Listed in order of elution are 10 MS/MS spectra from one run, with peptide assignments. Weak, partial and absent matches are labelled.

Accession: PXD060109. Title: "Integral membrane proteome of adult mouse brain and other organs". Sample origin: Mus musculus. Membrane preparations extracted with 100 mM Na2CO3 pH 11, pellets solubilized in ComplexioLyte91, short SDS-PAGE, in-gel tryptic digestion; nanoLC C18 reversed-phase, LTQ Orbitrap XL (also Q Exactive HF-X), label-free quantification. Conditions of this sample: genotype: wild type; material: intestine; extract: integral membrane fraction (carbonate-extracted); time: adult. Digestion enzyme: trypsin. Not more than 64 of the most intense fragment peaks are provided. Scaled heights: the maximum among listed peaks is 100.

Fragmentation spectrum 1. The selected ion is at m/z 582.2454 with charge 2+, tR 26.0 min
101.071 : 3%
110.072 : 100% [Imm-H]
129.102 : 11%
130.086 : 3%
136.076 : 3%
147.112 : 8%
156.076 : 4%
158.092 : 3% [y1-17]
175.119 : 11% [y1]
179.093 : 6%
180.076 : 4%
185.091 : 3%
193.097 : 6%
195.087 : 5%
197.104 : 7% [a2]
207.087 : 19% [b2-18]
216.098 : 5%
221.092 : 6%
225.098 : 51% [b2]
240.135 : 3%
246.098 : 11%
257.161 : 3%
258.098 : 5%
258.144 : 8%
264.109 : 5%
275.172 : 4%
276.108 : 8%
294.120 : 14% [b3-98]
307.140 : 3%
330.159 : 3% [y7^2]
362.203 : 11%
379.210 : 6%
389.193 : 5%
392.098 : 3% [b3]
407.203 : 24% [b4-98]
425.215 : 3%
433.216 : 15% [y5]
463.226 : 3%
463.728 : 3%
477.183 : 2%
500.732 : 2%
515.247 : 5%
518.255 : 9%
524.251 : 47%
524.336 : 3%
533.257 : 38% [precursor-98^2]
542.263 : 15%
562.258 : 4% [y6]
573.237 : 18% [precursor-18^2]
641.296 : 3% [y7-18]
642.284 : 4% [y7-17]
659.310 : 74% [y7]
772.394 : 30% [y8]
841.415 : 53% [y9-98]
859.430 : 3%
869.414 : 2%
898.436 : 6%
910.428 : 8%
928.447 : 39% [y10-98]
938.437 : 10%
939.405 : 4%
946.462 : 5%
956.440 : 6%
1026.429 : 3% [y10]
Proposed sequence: HSS(+79.97)LPEGGGSR
Chance of being right: 0.99
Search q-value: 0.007

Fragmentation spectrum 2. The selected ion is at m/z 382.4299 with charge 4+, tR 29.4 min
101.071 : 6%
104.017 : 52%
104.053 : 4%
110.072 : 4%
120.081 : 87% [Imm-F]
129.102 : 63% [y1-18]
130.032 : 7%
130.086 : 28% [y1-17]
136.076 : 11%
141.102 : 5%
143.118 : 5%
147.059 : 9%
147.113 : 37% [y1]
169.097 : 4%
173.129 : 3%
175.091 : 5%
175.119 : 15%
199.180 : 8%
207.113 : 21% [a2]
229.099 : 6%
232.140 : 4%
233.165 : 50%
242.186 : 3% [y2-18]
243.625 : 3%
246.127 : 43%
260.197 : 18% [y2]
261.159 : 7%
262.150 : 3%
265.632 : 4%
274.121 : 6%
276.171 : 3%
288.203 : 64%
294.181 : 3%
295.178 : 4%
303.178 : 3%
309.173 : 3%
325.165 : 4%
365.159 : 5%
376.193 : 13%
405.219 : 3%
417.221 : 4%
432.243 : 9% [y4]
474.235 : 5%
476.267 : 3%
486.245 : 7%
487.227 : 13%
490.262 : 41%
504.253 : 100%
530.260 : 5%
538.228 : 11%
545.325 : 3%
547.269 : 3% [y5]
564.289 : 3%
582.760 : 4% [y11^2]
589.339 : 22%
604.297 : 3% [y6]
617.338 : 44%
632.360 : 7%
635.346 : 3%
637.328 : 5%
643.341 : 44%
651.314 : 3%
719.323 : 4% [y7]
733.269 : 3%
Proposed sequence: SFKDSDKDGN(+0.98)GDLK
Chance of being right: 0.95
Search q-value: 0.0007

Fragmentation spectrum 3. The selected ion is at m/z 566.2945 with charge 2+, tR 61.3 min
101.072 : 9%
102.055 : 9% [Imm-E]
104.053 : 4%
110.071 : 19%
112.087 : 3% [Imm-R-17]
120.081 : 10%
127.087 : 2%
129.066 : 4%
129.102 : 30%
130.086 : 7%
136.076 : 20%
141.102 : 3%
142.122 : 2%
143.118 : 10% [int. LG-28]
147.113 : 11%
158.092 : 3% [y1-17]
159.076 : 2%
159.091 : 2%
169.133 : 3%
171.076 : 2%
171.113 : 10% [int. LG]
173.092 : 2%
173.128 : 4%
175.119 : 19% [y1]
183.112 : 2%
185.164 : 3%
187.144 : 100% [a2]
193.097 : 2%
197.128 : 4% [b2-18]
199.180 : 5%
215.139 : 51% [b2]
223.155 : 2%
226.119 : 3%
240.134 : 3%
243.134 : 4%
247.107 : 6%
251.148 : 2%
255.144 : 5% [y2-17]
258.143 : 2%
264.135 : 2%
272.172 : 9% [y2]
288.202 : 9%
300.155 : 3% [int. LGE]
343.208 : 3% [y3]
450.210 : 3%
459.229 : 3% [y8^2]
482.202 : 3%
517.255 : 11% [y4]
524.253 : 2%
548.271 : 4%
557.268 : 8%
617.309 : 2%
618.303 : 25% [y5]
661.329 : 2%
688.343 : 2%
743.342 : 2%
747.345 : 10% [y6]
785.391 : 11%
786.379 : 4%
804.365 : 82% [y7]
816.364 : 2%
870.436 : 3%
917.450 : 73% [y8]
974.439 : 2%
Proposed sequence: TLLGETC(+71.04)APR
Chance of being right: 0.90
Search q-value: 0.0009

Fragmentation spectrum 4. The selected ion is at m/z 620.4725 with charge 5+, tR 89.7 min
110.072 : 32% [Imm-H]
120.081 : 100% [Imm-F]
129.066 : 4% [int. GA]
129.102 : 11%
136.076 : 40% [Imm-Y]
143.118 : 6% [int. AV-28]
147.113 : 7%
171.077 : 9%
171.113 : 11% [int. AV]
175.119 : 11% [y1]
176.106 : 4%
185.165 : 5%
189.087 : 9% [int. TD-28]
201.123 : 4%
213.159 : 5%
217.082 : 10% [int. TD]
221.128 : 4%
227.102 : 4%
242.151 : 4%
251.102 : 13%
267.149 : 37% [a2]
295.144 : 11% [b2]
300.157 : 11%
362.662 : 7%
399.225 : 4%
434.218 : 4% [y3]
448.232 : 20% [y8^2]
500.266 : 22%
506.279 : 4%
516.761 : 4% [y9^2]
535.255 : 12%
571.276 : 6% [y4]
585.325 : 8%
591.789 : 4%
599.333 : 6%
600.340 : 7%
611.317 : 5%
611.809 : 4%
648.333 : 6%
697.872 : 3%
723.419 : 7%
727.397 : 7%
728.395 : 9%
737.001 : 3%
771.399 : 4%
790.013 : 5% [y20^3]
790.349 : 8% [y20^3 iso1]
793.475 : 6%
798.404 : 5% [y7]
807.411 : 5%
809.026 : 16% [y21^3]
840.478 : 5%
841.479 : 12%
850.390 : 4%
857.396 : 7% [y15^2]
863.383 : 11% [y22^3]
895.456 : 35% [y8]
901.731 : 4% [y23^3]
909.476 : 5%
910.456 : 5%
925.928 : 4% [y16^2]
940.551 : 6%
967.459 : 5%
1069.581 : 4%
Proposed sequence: FFTDYGC(+57.02)DIEHGSVC(+71.04)TYHPGAVHC(+57.02)VR
Chance of being right: 0.65
Other candidates: other, 0.35

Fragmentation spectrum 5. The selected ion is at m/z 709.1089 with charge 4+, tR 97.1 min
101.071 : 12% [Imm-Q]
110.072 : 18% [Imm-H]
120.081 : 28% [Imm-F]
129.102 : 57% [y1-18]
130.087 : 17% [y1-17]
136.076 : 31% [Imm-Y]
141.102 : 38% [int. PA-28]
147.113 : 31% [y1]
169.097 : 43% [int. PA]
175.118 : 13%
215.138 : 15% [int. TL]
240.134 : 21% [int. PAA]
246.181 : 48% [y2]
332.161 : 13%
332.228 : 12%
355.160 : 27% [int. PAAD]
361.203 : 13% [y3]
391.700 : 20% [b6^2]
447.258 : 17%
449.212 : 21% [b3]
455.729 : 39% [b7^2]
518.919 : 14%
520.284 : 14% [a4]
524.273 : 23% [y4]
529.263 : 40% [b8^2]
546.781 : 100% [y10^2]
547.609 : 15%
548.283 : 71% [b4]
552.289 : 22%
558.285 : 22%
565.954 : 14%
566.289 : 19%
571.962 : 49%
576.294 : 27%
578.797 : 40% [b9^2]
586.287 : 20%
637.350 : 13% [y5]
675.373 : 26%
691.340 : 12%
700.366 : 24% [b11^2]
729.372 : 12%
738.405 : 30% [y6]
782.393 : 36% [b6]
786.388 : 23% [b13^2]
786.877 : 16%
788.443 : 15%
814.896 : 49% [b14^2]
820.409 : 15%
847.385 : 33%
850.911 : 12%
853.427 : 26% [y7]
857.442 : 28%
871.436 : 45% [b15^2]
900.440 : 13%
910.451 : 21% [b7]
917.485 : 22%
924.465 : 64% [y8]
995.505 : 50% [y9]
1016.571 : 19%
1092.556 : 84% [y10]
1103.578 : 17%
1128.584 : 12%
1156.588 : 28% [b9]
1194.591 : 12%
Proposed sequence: RYEVPHQFVKDGN(+0.98)GIPAADTLYDVK
Chance of being right: 0.90

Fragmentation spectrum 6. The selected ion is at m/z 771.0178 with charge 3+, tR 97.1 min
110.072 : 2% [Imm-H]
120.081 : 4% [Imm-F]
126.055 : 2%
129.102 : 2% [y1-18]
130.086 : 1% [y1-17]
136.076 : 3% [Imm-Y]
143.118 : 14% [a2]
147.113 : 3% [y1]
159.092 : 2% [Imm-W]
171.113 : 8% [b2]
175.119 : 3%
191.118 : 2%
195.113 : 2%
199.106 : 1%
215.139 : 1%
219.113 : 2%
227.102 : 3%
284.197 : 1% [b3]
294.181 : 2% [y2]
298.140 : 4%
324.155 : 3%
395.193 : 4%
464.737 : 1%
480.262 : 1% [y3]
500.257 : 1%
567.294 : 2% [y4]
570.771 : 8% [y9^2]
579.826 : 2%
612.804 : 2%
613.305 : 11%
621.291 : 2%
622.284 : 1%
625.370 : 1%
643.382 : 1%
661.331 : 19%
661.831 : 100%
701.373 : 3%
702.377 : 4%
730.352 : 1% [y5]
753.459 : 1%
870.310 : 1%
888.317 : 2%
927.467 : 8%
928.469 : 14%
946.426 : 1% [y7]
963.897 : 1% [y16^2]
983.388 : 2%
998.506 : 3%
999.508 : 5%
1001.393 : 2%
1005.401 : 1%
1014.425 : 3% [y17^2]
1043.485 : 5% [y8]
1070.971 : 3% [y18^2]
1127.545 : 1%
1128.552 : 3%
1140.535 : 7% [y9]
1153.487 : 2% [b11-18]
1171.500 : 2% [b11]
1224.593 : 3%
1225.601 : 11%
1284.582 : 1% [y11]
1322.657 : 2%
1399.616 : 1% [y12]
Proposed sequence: AVLTC(+71.04)SEHDGSPPSEYSWFK
Chance of being right: 0.70
Other candidates: other, 0.30

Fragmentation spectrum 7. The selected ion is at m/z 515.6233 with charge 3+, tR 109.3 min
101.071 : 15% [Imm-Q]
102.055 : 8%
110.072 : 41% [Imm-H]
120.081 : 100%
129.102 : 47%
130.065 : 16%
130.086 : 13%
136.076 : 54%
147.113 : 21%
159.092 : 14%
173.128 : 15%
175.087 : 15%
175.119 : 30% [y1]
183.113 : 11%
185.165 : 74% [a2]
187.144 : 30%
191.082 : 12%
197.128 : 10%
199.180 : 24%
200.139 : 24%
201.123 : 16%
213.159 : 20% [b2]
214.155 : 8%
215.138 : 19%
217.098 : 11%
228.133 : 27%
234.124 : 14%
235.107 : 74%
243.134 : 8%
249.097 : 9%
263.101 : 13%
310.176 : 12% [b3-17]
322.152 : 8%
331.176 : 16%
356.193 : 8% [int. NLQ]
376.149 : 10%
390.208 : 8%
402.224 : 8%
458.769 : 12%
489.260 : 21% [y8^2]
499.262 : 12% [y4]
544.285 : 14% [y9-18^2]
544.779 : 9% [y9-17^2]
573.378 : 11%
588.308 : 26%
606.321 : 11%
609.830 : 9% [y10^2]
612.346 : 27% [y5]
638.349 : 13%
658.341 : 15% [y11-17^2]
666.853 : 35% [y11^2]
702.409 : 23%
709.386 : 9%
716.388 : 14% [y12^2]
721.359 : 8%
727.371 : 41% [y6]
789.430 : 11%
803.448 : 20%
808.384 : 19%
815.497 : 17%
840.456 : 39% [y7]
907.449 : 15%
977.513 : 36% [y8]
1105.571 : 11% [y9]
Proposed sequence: LVNLQHLDLLN(-17.03)NR
Chance of being right: 0.35
Other candidates: LVNLQHLDLLNN(-17.03)R, 0.35; other, 0.30

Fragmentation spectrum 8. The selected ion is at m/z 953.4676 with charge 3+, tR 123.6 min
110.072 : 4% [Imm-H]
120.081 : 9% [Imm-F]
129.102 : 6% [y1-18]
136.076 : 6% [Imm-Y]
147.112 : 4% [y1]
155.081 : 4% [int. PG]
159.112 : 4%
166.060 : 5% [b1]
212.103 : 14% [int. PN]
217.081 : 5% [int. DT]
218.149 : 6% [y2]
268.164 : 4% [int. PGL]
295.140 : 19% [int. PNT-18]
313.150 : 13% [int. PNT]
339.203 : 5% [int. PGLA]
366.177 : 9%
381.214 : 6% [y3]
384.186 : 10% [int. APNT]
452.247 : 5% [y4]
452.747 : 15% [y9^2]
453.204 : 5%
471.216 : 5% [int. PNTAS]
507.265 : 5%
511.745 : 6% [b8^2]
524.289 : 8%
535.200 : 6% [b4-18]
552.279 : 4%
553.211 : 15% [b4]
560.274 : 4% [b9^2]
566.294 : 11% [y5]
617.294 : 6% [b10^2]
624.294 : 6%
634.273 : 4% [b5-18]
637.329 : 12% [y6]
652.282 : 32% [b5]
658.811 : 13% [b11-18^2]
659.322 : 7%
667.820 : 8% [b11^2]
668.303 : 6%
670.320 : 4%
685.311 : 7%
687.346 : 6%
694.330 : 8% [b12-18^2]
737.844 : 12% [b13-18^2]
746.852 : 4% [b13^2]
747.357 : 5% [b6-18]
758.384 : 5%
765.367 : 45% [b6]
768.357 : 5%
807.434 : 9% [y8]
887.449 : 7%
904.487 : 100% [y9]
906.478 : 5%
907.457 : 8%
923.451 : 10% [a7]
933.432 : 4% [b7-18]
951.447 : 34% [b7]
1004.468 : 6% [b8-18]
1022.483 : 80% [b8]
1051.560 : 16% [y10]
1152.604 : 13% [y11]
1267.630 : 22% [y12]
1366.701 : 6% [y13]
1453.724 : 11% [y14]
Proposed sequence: (+27.99)-HYSHVLWAPNTASVDTFPGLANAYAK
Chance of being right: 0.90
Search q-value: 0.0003

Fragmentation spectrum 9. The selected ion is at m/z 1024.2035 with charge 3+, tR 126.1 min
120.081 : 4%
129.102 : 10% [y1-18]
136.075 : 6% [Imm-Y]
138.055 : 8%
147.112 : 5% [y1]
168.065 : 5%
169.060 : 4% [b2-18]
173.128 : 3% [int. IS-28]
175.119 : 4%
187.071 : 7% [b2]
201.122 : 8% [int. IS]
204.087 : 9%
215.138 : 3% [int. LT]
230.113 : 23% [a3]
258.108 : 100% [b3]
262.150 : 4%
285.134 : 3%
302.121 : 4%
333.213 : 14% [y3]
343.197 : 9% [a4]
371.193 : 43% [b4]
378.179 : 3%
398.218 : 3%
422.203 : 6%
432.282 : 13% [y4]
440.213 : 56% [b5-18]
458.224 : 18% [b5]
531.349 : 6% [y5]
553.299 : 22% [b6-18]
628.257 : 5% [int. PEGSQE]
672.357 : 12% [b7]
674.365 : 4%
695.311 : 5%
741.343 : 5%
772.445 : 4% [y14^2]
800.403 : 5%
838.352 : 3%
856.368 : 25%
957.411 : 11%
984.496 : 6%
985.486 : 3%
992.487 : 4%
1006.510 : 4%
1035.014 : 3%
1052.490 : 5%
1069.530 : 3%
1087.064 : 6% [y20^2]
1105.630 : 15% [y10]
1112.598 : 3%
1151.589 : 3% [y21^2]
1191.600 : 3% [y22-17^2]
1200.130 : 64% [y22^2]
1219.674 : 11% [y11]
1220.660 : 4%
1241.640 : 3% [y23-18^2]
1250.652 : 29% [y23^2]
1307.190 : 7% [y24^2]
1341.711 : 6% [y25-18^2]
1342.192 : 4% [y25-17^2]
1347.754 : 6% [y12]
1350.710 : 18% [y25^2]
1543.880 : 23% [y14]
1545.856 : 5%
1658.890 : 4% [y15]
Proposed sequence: (+27.99)-TGAISLTPEGSQELDPVKNPSYNLVVSVK
Chance of being right: 0.90
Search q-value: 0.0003

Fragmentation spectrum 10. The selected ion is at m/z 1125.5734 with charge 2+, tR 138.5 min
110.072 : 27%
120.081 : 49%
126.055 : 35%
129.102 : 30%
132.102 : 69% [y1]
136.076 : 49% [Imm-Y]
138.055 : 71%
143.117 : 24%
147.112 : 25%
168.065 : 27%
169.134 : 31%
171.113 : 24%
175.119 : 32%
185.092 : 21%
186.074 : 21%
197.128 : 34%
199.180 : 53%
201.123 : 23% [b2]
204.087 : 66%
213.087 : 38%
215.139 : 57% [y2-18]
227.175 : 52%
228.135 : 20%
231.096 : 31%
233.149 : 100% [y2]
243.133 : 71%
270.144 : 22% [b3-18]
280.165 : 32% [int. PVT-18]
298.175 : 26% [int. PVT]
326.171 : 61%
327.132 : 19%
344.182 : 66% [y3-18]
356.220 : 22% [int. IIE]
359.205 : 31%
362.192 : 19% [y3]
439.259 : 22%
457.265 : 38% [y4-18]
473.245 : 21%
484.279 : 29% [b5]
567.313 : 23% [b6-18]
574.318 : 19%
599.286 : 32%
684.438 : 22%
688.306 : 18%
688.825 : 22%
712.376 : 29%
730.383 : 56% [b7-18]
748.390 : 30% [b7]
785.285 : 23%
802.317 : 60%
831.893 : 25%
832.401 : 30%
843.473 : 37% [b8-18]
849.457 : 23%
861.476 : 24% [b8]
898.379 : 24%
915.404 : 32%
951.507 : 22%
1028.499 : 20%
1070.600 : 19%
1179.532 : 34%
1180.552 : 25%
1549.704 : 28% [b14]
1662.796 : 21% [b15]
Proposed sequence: LSSPVTYIDQTDDNIIIETL
Chance of being right: 0.90
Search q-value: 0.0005
Peptide ends: one end was not made by the enzyme